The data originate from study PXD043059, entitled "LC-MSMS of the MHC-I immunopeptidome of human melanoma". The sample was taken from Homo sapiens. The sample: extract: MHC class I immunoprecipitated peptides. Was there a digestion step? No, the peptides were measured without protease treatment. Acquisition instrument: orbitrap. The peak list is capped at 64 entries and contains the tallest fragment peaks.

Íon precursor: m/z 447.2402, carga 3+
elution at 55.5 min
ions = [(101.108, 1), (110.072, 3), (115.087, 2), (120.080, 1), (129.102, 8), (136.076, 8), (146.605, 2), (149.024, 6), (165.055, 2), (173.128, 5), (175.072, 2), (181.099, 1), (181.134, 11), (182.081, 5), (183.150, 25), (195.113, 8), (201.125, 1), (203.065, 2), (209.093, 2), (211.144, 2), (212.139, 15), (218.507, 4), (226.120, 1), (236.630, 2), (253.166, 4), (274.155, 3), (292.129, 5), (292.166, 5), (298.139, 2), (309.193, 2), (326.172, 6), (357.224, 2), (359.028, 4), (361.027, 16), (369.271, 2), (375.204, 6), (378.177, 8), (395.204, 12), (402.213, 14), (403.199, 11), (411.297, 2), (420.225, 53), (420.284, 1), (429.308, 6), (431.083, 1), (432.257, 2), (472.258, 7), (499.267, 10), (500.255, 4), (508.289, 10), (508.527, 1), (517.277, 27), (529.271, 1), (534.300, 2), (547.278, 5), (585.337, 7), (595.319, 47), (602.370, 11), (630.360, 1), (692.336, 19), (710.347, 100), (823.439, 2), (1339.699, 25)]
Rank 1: KYQPIDSIRGY
P(correct): 0.99
Other possibilities: none
PTMs: none | Molecular formula: C61H94N16O18 | Calculated mass: 1338.6932 Da | Error: +4.2 ppm | Bond coverage: 8 of 10 | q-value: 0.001 | Taxon: Homo sapiens
Peak identities: 710.347 y6 | 420.225 b3 | 595.319 y5 | 517.277 b4 | 1339.699 precursor | 183.150 internal PI-CO | 692.336 y6-H2O | 402.213 b3-H2O | 395.204 y3 | 602.370 a5 | 403.199 b3-NH3 | 508.289 y4 | 499.267 b4-H2O | 136.076 Imm-Y | 378.177 y3-NH3 | 326.172 internal PID | 182.081 y1 | 292.166 b2 | 173.128 internal SI-CO | 292.129 internal YQ | 500.255 b4-NH3 | 274.155 b2-H2O | 357.224 internal SIR | 175.072 internal DS-CO | 211.144 internal PI | 823.439 y7 | 203.065 internal DS | 101.108 a1 | 630.360 b5 | 226.120 internal QP | 201.125 internal SI